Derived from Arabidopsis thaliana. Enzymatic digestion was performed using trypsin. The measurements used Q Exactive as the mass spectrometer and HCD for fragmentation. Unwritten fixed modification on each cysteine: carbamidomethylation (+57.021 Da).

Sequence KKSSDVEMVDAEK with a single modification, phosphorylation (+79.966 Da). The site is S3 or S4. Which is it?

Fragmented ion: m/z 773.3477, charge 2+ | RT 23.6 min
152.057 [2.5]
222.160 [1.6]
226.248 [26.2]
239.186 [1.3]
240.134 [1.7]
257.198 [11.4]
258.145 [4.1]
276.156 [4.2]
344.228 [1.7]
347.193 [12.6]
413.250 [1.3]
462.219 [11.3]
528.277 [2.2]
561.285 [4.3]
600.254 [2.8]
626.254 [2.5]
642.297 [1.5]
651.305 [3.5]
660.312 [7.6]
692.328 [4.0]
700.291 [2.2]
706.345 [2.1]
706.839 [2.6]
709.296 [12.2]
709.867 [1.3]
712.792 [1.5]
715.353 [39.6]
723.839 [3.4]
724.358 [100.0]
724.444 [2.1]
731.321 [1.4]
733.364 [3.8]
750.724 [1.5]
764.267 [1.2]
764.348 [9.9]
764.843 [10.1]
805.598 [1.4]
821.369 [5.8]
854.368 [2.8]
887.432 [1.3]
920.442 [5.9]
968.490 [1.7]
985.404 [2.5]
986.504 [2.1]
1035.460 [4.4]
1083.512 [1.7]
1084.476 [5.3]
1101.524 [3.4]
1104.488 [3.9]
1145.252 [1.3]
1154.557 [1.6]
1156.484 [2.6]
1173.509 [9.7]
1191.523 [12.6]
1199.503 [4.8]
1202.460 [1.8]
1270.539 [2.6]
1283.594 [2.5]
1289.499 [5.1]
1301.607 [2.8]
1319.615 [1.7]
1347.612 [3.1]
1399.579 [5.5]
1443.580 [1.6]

Checked against b3 at 344.228 and y10 at 1202.460: S4 fits, no fit for S3. Site assignment: S4 (KKSS(ph)DVEMVDAEK).

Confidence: 0.99
Fragment annotation:
239.186 b2-H2O
257.198 b2
258.145 y2-H2O
276.156 y2
344.228 b3
347.193 y3
413.250 b4-H3PO4
462.219 y4
528.277 b5-H3PO4
561.285 y5
600.254 b10^2
626.254 b5
651.305 b12-H3PO4^2
660.312 y12-H3PO4^2
692.328 y6
700.291 b12^2
709.296 y12^2
724.358 p-H3PO4^2
764.348 p-H2O^2
764.843 p-NH3^2
821.369 y7
854.368 b7
887.432 b8-H3PO4
920.442 y8
985.404 b8
986.504 b9-H3PO4
1035.460 y9
1084.476 b9
1101.524 b10-H3PO4
1104.488 y10-H3PO4
1191.523 y11-H3PO4
1199.503 b10
1202.460 y10
1270.539 b11
1289.499 y11
1301.607 b12-H3PO4
1319.615 y12-H3PO4
1399.579 b12